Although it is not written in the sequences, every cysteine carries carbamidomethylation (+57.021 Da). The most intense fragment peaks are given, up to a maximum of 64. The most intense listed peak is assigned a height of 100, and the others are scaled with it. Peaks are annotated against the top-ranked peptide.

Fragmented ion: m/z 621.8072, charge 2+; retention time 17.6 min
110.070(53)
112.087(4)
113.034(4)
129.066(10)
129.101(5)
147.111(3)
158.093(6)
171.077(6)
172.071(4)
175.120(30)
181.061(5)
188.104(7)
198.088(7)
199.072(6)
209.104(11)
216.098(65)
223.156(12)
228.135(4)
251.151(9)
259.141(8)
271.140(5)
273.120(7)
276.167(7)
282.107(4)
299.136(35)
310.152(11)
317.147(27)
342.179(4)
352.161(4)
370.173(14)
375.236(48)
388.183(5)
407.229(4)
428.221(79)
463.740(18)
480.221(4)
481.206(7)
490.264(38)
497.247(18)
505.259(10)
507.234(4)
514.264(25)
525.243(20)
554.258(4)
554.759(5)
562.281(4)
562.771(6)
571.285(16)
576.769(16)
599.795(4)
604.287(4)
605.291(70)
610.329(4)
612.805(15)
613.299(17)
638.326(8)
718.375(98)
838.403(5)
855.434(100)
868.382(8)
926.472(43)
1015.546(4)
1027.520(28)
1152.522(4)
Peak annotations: 175.120 y1; 276.167 y2; 375.236 y3; 490.264 y4; 605.291 y5; 718.375 y6; 855.434 y7; 428.221 y7²⁺; 926.472 y8; 463.740 y8²⁺; 1027.520 y9; 514.264 y9²⁺; 571.285 y10²⁺; 216.098 b2; 317.147 b3; 388.183 b4; 525.243 b5; 638.326 b6; 868.382 b8; 158.093 y1-NH3; 259.141 y2-NH3; 838.403 y7-NH3; 505.259 y9-H2O²⁺; 562.281 y10-H2O²⁺; 562.771 y10-NH3²⁺; 198.088 b2-H2O; 199.072 b2-NH3; 299.136 b3-H2O; 370.173 b4-H2O; 507.234 b5-H2O; 188.104 a2; 497.247 a5; 610.329 a6; 612.805 parent-H2O²⁺; 613.299 parent-NH3²⁺; 209.104 internal-AH; 223.156 internal-HI-CO; 251.151 internal-HI; 310.152 internal-TAH; 481.206 internal-HIDD; 110.070 immonium H; 112.087 immonium R-NH3
Hits:
1. TNTAHIDDVTR [99%]
Modified residues: none | Chemical formula: C50H83N17O20 | Calculated monoisotopic mass: 1241.6000 Da | Error: -0.1 ppm | Source protein: NAD-dependent epimerase/dehydratase domain-containing protein (FUG_LOCUS257649, A0A2H3FTY9) | Protein positions: 215-225 | Species: Gibberella zeae | Measured neutral mass: 1241.600 Da

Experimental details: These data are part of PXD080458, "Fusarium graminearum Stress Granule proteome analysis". This sample is of Fusarium graminearum origin. Sample conditions: extract: stress granule-enriched fraction. The protease used was trypsin. MS/MS acquired on Q Exactive.